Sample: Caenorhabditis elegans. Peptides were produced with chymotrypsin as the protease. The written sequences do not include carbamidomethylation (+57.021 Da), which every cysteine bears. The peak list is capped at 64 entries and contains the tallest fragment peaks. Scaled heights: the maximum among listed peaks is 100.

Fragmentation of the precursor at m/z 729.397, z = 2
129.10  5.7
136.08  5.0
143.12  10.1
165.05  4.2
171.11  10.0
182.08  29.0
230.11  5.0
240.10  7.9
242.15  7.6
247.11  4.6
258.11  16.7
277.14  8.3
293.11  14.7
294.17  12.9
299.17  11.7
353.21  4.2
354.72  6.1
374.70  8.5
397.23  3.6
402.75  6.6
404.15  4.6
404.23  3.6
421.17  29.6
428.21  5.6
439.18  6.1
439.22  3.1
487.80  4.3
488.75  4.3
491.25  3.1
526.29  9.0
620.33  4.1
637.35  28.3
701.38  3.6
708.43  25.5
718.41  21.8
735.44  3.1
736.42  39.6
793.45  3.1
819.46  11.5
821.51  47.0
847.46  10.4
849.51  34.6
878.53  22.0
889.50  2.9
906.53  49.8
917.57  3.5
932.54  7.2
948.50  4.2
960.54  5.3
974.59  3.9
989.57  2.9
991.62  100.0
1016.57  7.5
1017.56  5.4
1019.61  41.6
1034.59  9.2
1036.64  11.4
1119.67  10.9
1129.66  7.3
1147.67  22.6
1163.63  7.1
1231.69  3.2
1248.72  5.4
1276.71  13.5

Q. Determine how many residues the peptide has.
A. It has 13 residues.

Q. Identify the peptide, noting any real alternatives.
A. HRAGSKVIGIQEY, probability 0.99

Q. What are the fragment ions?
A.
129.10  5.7 unknown
136.08  5.0 imm Y
143.12  10.1 internal IG-CO
165.05  4.2 unknown
171.11  10.0 internal IG
182.08  29.0 y1
230.11  5.0 internal QE-CO
240.10  7.9 internal QE-H2O
242.15  7.6 internal IQ
247.11  4.6 unknown
258.11  16.7 internal QE
277.14  8.3 b2-NH3
293.11  14.7 y2-H2O
294.17  12.9 b2
299.17  11.7 internal GIQ
353.21  4.2 unknown
354.72  6.1 unknown
374.70  8.5 unknown
397.23  3.6 unknown
402.75  6.6 unknown
404.15  4.6 unknown
404.23  3.6 unknown
421.17  29.6 y3-H2O
428.21  5.6 internal GIQE
439.18  6.1 y3
439.22  3.1 unknown
487.80  4.3 unknown
488.75  4.3 unknown
491.25  3.1 b5-H2O
526.29  9.0 unknown
620.33  4.1 b6-NH3
637.35  28.3 b6
701.38  3.6 unknown
708.43  25.5 a7
718.41  21.8 b7-H2O
735.44  3.1 unknown
736.42  39.6 b7
793.45  3.1 unknown
819.46  11.5 unknown
821.51  47.0 a8
847.46  10.4 unknown
849.51  34.6 b8
878.53  22.0 a9
889.50  2.9 b9-NH3
906.53  49.8 b9
917.57  3.5 unknown
932.54  7.2 unknown
948.50  4.2 unknown
960.54  5.3 unknown
974.59  3.9 unknown
989.57  2.9 unknown
991.62  100.0 a10
1016.57  7.5 unknown
1017.56  5.4 unknown
1019.61  41.6 b10
1034.59  9.2 unknown
1036.64  11.4 unknown
1119.67  10.9 a11
1129.66  7.3 b11-H2O
1147.67  22.6 b11
1163.63  7.1 unknown
1231.69  3.2 unknown
1248.72  5.4 a12
1276.71  13.5 b12

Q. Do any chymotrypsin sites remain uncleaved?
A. Missed sites: 0.